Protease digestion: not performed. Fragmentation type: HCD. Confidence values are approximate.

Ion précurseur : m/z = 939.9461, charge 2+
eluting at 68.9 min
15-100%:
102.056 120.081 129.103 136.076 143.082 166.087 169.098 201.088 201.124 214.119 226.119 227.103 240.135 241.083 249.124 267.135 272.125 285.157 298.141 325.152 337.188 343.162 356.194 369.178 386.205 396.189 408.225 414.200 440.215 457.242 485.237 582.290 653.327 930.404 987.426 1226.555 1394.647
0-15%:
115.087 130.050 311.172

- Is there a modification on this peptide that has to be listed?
  Yes (oxidation on M16).

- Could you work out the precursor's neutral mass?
  Subtract 1.00728 from the m/z and multiply the result by 2: 1877.878 Da.

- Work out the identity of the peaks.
  166.09: y(1), 267.14: y(2), 930.40: y(8), 987.43: y(9), 1226.56: y(12), 1394.65: y(14), 201.09: b(2), 272.13: b(3), 343.16: b(4), 414.20: b(5), 485.24: b(6), 582.29: b(7), 653.33: b(8), 249.12: y(2)-H2O, 325.15: b(4)-H2O, 396.19: b(5)-H2O, 386.21: a(5), 457.24: a(6), 115.09: AA-CO internal, 143.08: AA internal, 169.10: AP internal, 214.12: AAA internal, 226.12: AGP internal, 240.14: AAP internal, 285.16: AAAA internal, 311.17: AAAP internal, 337.19: APAP internal, 408.23: PAPAA internal, 102.06: imm E, 120.08: imm F

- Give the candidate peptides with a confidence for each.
  * AEAAAAPAPAAGPGQM(+15.99)SFTF (confidence 0.98)

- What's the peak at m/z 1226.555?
  Ion: y(12). m/z: 1226.555. Corresponds to the last 12 residues (PAAGPGQMSFTF), charge 1+.

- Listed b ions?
  b2, b3, b4, b5, b6, b7 and b8.

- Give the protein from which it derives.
  ATP synthase F(1) complex subunit delta, mitochondrial (Atp5f1d, Q9D3D9), residues 23 to 42.